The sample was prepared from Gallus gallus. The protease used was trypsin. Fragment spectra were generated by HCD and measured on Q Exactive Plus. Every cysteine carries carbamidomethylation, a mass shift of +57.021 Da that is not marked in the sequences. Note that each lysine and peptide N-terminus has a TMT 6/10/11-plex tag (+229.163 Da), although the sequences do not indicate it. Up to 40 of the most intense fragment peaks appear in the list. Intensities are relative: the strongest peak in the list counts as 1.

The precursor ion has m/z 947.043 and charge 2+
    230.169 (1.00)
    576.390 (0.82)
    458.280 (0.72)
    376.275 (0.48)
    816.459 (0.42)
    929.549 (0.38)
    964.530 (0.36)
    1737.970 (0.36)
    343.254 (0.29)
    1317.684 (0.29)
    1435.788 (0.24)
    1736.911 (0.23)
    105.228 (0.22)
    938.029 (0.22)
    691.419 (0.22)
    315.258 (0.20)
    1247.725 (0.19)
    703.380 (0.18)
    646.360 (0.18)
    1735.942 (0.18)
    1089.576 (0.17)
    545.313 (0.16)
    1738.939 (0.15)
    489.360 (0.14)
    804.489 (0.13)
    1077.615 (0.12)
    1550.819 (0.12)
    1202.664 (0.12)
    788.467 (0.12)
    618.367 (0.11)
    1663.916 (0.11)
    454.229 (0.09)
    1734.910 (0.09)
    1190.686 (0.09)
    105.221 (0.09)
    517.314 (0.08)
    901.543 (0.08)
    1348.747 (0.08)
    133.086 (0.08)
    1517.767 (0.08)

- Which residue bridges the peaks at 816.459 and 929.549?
  Delta = 113.090; match: leucine or isoleucine (L/I) (residue mass 113.084).

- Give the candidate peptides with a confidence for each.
  LDSTGLICIDSLK
Confidence: 0.99

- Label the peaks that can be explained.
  {"intact tag": 230.169, "a1": 315.258, "b1": 343.254, "y1": 376.275, "b2": 458.280, "y2": 489.360, "a3": 517.314, "b3": 545.313, "y3": 576.390, "a4": 618.367, "b4": 646.360, "y4": 691.419, "b5": 703.380, "a6": 788.467, "b6": 816.459, "b7": 929.549, "precursor-H2O 2+": 938.029, "y6": 964.530, "y7": 1077.615, "b8": 1089.576, "y8": 1190.686, "b9": 1202.664, "y9": 1247.725, "b10": 1317.684, "y11": 1435.788, "y12": 1550.819}

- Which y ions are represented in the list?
  y1, y2, y3, y4, y6, y7, y8, y9, y11 and y12.